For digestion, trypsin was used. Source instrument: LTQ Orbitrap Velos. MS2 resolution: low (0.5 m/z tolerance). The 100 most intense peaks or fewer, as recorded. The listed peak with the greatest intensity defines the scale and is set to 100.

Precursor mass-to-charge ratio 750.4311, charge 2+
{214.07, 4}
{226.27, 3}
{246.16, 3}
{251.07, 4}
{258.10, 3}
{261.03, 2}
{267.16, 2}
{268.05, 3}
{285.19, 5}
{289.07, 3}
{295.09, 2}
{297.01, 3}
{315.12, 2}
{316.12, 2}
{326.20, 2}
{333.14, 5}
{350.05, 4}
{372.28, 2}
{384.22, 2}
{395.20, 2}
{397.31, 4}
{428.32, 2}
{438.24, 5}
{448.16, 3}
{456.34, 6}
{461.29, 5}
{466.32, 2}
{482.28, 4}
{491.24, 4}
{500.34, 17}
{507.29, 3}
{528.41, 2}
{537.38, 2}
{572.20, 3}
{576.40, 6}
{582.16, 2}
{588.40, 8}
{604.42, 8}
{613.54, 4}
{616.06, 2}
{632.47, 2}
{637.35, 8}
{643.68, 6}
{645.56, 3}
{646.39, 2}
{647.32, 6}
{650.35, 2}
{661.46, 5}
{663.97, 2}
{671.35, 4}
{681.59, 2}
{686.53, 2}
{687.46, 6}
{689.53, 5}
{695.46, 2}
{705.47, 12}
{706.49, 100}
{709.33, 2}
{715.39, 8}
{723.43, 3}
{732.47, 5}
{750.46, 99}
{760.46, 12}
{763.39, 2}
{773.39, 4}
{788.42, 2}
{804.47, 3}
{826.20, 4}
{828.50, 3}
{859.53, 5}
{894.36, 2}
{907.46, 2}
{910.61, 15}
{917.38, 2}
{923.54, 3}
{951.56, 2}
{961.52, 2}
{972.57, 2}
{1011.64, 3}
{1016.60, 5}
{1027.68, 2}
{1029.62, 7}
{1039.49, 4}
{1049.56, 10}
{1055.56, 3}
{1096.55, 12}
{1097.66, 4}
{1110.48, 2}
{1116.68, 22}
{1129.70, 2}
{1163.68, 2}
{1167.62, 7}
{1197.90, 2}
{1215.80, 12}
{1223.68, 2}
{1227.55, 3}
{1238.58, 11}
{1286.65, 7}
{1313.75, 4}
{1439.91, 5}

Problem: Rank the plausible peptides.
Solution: NVAVSGLVLAEDGKK, probability 98%

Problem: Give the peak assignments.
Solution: 576.40 y5, 647.32 y6, 760.46 y7, 859.53 y8, 972.57 y9, 1029.62 y10, 1116.68 y11, 1215.80 y12, 214.07 b2, 285.19 b3, 384.22 b4, 528.41 b6, 1011.64 y10-H2O, 267.16 b3-H2O, 723.43 b8-NH3, 907.46 b10-NH3, 500.34 a6

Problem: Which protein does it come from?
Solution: isoleucine--tRNA ligase (LdCL_360066100, A0A3Q8IPR2), residues 627 to 641; the same sequence is also encoded elsewhere (other genes: 5).

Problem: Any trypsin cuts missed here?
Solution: The count is 1, after K14.

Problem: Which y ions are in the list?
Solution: y5, y6, y7, y8, y9, y10, y11 and y12.

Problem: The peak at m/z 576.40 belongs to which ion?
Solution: At m/z 576.40 the ion is y5, which denotes the last 5 residues (EDGKK), charge 1+.